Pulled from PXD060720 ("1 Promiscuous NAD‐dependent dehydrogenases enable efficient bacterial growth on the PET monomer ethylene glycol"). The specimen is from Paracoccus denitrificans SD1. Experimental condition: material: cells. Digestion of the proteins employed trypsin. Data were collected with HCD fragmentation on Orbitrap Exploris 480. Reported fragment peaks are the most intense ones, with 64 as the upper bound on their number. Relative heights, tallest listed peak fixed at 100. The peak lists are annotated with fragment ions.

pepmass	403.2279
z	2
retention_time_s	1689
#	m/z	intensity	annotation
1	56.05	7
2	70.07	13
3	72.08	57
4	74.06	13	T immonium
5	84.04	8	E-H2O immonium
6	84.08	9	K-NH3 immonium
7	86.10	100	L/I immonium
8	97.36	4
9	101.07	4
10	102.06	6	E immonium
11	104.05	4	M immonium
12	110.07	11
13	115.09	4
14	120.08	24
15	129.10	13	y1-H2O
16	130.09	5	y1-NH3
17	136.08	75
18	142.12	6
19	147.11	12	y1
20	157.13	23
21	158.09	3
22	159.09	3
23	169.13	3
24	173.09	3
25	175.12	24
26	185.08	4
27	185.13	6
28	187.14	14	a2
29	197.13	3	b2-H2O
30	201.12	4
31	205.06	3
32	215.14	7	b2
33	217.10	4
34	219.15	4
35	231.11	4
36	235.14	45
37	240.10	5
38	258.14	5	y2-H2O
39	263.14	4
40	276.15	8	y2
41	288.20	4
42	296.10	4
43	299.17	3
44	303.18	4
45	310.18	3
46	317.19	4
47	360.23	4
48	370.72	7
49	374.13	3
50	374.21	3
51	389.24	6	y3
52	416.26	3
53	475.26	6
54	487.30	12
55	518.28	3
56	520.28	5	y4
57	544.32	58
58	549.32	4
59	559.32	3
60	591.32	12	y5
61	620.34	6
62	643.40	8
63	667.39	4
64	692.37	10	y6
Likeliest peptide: LTAMLEK
Conf.: 0.99
Close rivals: -
Molecular formula: C35H64N8O11S; Share of listed intensity explained: 33%; Cleavages seen: 6 of 6; Protein: ABC transporter related protein (Pden_1747, A1B2V0); Residues: 558-564; Organism: Paracoccus denitrificans; Neutral mass: 804.441 Da